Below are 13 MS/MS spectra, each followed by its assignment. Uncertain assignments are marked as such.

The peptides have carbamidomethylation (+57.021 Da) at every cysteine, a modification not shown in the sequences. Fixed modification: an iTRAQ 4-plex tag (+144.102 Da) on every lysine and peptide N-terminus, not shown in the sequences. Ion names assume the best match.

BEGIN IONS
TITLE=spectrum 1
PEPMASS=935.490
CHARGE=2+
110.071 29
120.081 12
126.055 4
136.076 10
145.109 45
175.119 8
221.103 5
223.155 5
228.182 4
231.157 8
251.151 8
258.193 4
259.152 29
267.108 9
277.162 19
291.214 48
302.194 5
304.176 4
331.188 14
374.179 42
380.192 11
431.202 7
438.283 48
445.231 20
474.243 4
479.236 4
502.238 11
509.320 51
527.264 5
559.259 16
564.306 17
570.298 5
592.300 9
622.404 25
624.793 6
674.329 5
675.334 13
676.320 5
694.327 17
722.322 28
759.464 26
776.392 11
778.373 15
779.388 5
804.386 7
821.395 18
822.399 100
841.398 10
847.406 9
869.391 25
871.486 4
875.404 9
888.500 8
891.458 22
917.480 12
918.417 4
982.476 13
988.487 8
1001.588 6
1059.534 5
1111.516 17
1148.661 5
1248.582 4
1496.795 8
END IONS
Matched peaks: y1 +K = 291.21 | y2 +F = 438.28 | y3 +A = 509.32 | y4 +L = 622.40 | y5 +H = 759.46 | y6 +E = 888.50 | y7 +L = 1001.59 | y8 +F = 1148.66 | y12 = 1496.80 | b1 +N = 259.15 | b2 +N(deam) = 374.18 | b3 +G = 431.20 | b4 +A = 502.24 | b5 +G = 559.26 | b6 +Y = 722.32 | b7 +F = 869.39 | b8 +L = 982.48 | b9 +E = 1111.52 | b10 +H = 1248.58 | b10++ = 624.79 | y6-NH3 = 871.49 | a1 = 231.16 | a4 = 474.24 | a6 = 694.33 | a7 = 841.40 | internal-HL-CO = 223.16 | internal-HL = 251.15 | internal-EH = 267.11 | internal-LEH = 380.19 | internal-FLEH = 527.26 | imm. H = 110.07 | imm. F = 120.08 | imm. Y = 136.08 | tag ion = 145.11
Plausible peptides:
1. NN(deam)GAGYFLEHLAFK (99%)
Monoisotopic mass: 1868.9665 Da

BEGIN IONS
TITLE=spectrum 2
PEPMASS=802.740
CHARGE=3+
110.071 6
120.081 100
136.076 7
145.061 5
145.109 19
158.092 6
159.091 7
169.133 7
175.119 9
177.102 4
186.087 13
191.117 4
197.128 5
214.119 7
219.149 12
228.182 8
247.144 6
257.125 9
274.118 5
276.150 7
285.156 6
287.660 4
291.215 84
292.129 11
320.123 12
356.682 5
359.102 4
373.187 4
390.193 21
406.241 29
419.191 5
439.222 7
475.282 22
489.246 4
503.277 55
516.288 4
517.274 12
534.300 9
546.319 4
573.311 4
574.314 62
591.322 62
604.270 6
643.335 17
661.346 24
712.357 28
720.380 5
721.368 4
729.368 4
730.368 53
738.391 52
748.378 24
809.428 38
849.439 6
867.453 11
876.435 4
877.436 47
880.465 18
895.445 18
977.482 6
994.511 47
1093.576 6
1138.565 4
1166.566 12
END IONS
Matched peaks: y1 +K = 291.22 | y2 +D = 406.24 | y3 +Q = 534.30 | y4 +G = 591.32 | y5 +F = 738.39 | y6 +A = 809.43 | y7 +A = 880.47 | y9 +VN = 1093.58 | b1 +M = 276.15 | b2 +N = 390.19 | b3 +L = 503.28 | b4 +A = 574.31 | b5 +S = 661.35 | b6 +S = 748.38 | b7 +F = 895.45 | b8 +V = 994.51 | b10 +N(deam)G = 1166.57 | y3-H2O = 516.29 | y3-NH3 = 517.27 | y4-H2O = 573.31 | y5-H2O = 720.38 | y5-NH3 = 721.37 | y8-NH3++ = 489.25 | b5-H2O = 643.34 | b6-H2O = 730.37 | b7-H2O = 877.44 | b8-NH3 = 977.48 | a3 = 475.28 | a4 = 546.32 | a7 = 867.45 | a10 = 1138.57 | internal-NA-CO = 158.09 | internal-NA = 186.09 | internal-VN = 214.12 | internal-FV-CO = 219.15 | internal-FV = 247.14 | internal-NAA = 257.13 | internal-VNA = 285.16 | internal-N(deam)GF = 320.12 | internal-FVN(deam)G = 419.19 | imm. F = 120.08 | tag ion = 145.11
Plausible peptides:
1. MNLASSFVN(deam)GFVNAAFGQDK (98%)
Monoisotopic mass: 2405.1929 Da

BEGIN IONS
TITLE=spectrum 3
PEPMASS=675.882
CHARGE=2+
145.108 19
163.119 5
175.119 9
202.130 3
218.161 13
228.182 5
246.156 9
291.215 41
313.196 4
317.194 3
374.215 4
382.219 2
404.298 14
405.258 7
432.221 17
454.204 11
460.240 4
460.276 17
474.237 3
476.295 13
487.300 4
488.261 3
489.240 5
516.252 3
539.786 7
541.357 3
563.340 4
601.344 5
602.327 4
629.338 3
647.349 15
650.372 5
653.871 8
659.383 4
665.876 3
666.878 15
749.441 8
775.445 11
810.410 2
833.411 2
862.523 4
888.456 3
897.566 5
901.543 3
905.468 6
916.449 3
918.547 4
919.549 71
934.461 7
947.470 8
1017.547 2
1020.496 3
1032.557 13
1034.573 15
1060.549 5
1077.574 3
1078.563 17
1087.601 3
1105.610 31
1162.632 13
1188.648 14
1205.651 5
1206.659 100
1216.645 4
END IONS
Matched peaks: no assignments
Plausible peptides: unknown

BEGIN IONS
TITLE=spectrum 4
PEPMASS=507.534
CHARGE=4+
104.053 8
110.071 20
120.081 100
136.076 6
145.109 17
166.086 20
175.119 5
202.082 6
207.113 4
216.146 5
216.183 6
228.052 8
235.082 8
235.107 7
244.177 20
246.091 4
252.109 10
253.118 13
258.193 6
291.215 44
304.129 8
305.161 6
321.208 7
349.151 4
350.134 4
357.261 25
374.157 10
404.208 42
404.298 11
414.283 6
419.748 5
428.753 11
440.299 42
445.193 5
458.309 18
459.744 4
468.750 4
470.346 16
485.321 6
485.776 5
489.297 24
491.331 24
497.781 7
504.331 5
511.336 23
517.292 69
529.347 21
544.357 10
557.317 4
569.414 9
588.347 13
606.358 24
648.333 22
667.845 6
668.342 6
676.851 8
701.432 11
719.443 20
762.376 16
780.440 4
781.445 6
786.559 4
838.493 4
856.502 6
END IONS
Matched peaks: no assignments
Plausible peptides: no confident match

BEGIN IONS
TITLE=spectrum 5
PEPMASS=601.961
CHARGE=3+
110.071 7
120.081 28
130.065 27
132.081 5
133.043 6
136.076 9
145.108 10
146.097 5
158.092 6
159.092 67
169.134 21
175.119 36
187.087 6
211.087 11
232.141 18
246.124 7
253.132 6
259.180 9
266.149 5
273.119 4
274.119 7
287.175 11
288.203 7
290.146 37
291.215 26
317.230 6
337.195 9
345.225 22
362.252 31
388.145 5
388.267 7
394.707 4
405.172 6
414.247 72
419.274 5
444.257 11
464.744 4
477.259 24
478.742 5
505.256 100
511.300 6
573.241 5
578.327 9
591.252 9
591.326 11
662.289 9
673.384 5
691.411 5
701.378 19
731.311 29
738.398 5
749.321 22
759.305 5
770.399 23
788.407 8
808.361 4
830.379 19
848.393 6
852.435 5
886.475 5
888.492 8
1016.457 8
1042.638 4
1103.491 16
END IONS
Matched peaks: y1 +R = 175.12 | y2 +D = 290.15 | y3 +D = 405.17 | y4 +W = 591.25 | y5 +A = 662.29 | y6 +S(-h2o) = 731.31 | y7 +V = 830.38 | y8 +W = 1016.46 | y9 +S = 1103.49 | b1 +S = 232.14 | b2 +L = 345.23 | b3 +C = 505.26 | b5 +PV = 701.38 | b6 +S = 788.41 | y1-NH3 = 158.09 | y2-NH3 = 273.12 | y3-NH3 = 388.15 | y4-H2O = 573.24 | b6-H2O = 770.40 | a2 = 317.23 | a3 = 477.26 | a5 = 673.38 | internal-SW-CO = 246.12 | internal-SW = 274.12 | imm. C(cam) = 133.04 | imm. W = 159.09 | tag ion = 145.11
Plausible peptides:
1. SLCPVSWVS(-h2o)AWDDR (70%)
2. another sequence or form (30%)

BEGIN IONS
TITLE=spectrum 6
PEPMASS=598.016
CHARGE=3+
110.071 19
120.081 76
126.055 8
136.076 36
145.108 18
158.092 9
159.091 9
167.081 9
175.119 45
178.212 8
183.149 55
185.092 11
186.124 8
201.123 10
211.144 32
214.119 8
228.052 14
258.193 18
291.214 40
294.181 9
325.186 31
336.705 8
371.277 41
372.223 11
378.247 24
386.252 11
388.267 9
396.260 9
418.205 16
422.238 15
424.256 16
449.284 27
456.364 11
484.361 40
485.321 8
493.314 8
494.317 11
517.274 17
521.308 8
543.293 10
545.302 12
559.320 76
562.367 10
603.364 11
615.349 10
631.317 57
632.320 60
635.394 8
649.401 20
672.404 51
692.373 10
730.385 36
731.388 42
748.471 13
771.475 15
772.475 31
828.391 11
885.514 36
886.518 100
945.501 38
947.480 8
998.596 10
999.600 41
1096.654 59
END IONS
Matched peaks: y1 +K = 291.21 | y2 +S = 378.25 | y3 +A = 449.28 | y4 +L = 562.37 | y5 +S = 649.40 | y6 +V = 748.47 | b4 = 559.32 | b5 +I = 672.40 | b8 +ASD = 945.50 | tag ion = 145.11
Plausible peptides:
1. GLE(me)TIASDVVSLASK (80%)
2. another sequence or form (20%)

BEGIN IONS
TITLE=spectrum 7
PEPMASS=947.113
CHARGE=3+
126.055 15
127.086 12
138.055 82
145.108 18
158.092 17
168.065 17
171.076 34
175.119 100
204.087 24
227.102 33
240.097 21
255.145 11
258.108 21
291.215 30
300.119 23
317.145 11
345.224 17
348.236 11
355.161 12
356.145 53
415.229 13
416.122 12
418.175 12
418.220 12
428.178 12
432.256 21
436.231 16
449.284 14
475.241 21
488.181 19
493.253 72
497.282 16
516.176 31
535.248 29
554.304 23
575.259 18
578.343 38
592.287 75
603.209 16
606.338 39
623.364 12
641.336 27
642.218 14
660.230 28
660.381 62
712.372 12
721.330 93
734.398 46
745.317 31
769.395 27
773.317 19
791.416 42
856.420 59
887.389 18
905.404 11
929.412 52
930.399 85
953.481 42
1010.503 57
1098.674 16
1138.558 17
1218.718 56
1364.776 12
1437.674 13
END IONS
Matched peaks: y1 +R = 175.12 | y5 = 497.28 | y6 +G = 554.30 | y7 +S = 641.34 | y8 +A = 712.37 | y9 +G = 769.40 | y10 +S = 856.42 | y11 +P = 953.48 | y12 +G = 1010.50 | y13 +Q = 1138.56 | y16 +P(ox)GE = 1437.67 | b3 +GFS = 436.23 | b4 +G = 493.25 | b5 +L = 606.34 | b6 +Q = 734.40 | b7 +G = 791.42 | y1-NH3 = 158.09 | y2-NH3 = 255.15 | b3-H2O = 418.22 | b4-H2O = 475.24 | a5 = 578.34 | internal-P(ox)GS-H2O = 240.10 | internal-P(ox)GS = 258.11 | internal-P(ox)GE = 300.12 | internal-PP(ox)GS = 355.16 | internal-P(ox)GEQ = 428.18 | tag ion = 145.11
Plausible peptides:
1. GFSGLQGPP(ox)GSP(ox)GSP(ox)GEQGPSGASGPAGPR (65%)
2. another sequence or form (35%)

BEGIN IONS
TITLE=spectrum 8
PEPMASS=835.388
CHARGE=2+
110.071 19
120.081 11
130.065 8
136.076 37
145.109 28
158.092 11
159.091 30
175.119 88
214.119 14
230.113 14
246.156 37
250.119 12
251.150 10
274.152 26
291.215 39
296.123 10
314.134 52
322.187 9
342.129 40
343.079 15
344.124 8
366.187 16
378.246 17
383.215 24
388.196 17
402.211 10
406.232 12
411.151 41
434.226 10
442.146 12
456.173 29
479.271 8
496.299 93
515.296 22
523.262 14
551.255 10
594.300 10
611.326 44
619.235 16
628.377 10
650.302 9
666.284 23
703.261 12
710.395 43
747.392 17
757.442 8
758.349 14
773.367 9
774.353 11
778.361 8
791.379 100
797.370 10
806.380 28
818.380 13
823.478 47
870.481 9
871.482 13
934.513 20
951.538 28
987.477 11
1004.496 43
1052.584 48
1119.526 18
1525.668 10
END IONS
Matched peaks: y1 +R = 175.12 | y5 = 747.39 | y7 +QE = 1004.50 | y8 +N(deam) = 1119.53 | b1 +E = 274.15 | b2 +N = 388.20 | b3 +Y = 551.26 | b4 +N(deam) = 666.28 | y1-NH3 = 158.09 | y7-NH3 = 987.48 | a1 = 246.16 | a3 = 523.26 | imm. Y = 136.08 | imm. W = 159.09 | tag ion = 145.11
Plausible peptides:
1. ENYN(deam)QEWWSLR (99%)
Monoisotopic mass: 1668.7654 Da

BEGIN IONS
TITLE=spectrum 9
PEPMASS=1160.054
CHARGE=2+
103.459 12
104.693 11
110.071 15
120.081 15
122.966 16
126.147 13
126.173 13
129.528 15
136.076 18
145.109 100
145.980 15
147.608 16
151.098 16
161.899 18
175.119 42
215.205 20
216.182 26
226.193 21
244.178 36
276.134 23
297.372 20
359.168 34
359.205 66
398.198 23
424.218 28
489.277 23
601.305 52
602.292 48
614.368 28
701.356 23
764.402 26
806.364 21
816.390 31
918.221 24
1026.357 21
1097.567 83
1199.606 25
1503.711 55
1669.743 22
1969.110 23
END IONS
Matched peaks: y1 +R = 175.12 | y4 +INS = 489.28 | y6 +FQ = 764.40 | y9 +YGI = 1097.57 | y13 = 1503.71 | b1 +V = 244.18 | b2 +N(deam) = 359.21 | b4 +EN = 602.29 | b5 +V = 701.36 | b6 +D = 816.39 | y3-NH3 = 359.17 | a1 = 216.18 | internal-FQ = 276.13 | imm. F = 120.08 | imm. Y = 136.08 | tag ion = 145.11
Plausible peptides:
1. VN(deam)ENVDGSFDYGIFQINSR (95%)
Monoisotopic mass: 2318.0937 Da

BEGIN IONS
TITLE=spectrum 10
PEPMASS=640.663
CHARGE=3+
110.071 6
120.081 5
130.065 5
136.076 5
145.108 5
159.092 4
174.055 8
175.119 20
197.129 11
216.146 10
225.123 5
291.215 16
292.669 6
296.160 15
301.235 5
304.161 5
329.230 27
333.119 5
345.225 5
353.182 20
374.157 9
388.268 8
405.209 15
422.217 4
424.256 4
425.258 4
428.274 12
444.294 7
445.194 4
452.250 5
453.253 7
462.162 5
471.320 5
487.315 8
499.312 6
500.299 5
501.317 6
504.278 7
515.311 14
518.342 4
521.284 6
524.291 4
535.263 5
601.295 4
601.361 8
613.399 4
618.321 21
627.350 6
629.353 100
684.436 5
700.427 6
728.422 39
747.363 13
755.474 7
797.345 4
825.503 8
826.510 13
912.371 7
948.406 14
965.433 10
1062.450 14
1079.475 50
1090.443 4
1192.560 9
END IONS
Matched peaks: y1 +R = 175.12 | y2 +E = 304.16 | y3 +T = 405.21 | y4 +V = 504.28 | y5 +N = 618.32 | y6 +E = 747.36 | y7 +W(diox) = 965.43 | y8 +N = 1079.48 | y9 +I = 1192.56 | b1 +A = 216.15 | b2 +I = 329.23 | b3 +W = 515.31 | b4 +N = 629.35 | b5 +V = 728.42 | y5-NH3 = 601.30 | y7-NH3 = 948.41 | y8-NH3 = 1062.45 | a2 = 301.24 | a3 = 487.32 | a4 = 601.36 | a5 = 700.43 | internal-NW(diox) = 333.12 | internal-NW(diox)E = 462.16 | imm. W = 159.09 | tag ion = 145.11
Plausible peptides:
1. AIWNVINW(diox)ENVTER (90%)
Monoisotopic mass: 1918.9659 Da

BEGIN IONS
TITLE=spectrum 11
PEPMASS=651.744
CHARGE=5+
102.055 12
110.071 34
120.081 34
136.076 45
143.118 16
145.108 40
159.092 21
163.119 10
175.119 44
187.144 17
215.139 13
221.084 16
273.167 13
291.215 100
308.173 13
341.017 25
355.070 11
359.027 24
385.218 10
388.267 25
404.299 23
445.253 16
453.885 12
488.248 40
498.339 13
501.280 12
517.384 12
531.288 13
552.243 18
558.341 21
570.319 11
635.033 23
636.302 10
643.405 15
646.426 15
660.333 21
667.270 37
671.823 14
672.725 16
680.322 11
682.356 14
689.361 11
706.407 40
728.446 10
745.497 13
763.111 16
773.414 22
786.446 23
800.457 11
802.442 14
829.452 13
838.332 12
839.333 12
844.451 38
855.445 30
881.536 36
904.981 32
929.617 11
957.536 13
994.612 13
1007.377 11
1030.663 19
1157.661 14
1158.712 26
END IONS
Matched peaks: y1 +K = 291.22 | y4 +FED = 682.36 | y7++ +ANK = 570.32 | y11++ = 800.46 | y13+++ +FR = 635.03 | y14+++ +I = 672.73 | y15+++ +T = 706.41 | y17+++ +GI = 763.11 | b3 +EYD = 552.24 | b4 +D = 667.27 | b6 +NG = 838.33 | b8-NH3 = 1007.38 | imm. E = 102.06 | imm. H = 110.07 | imm. F = 120.08 | imm. Y = 136.08 | tag ion = 145.11 | b6 13C = 839.33
Plausible peptides:
1. EYDDNGEGITIFRPLHLANKFEDK with an M+1 precursor (90%)
Monoisotopic mass: 3252.6781 Da

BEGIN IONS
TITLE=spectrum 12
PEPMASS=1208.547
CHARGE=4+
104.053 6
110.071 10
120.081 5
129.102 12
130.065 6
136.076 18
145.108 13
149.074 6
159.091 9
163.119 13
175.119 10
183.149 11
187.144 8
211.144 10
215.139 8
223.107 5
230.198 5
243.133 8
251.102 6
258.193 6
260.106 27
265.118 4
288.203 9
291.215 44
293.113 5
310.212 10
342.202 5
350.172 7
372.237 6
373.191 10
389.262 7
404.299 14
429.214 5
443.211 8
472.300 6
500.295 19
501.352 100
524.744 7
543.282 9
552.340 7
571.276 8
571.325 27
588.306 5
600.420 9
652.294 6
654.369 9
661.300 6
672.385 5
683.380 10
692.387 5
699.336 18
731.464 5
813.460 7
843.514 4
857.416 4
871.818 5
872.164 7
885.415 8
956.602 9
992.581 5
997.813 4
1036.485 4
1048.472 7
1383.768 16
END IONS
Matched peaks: y1 +R = 175.12 | y2 +L = 288.20 | y5 +PGE = 571.33 | y6 +K = 843.51 | y7 +L = 956.60 | y11 = 1383.77 | y11++ = 692.39 | b4 = 571.28 | b5 +Q = 699.34 | b5++ = 350.17 | b6 +W = 885.42 | b6++ = 443.21 | b7 +Y = 1048.47 | b7++ = 524.74 | b9++ +WS = 661.30 | y11-H2O++ = 683.38 | b9-H2O++ = 652.29 | a4 = 543.28 | a6 = 857.42 | internal-PTNDLK = 813.46 | imm. M = 104.05 | imm. H = 110.07 | imm. F = 120.08 | imm. Y = 136.08 | imm. W = 159.09 | tag ion = 145.11
Plausible peptides:
1. TMGHQWYWSYEYTDYEDLCFDSYM(ox)IPTNDLKPGELR with an M+3 precursor (85%)
2. another sequence or form (15%)
Monoisotopic mass: 4827.1488 Da

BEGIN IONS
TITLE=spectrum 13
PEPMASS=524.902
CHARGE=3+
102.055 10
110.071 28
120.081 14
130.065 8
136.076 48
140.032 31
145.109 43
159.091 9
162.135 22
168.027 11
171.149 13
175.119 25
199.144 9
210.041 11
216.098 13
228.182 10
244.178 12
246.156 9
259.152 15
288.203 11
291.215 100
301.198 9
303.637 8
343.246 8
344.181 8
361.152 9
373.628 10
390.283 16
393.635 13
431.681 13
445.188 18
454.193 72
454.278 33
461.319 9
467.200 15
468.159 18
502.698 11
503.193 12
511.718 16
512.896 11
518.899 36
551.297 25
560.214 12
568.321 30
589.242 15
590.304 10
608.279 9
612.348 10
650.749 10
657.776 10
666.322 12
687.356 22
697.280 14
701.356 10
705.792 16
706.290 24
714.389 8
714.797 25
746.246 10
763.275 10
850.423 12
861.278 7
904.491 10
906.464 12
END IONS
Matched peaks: y1 +K = 291.22 | y2 +Y = 454.28 | y3 +N = 568.32 | y4++ +D(ca) = 361.15 | y9++ = 657.78 | b1 +N = 259.15 | b4 +YEG = 608.28 | y3-NH3 = 551.30 | precursor-H2O+++ = 518.90 | imm. E = 102.06 | imm. Y = 136.08 | tag ion = 145.11
Plausible peptides:
1. NYEGMIDNYK + a calcium ion in place of two protons (+37.947 Da) (site open) (90%)

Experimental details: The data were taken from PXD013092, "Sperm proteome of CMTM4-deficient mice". Sample from Mus musculus. The sample: material: sperm; itraq mix: Cmtm4 knockout and wild type. Digestion: trypsin. What were the spectra measured on? Q Exactive.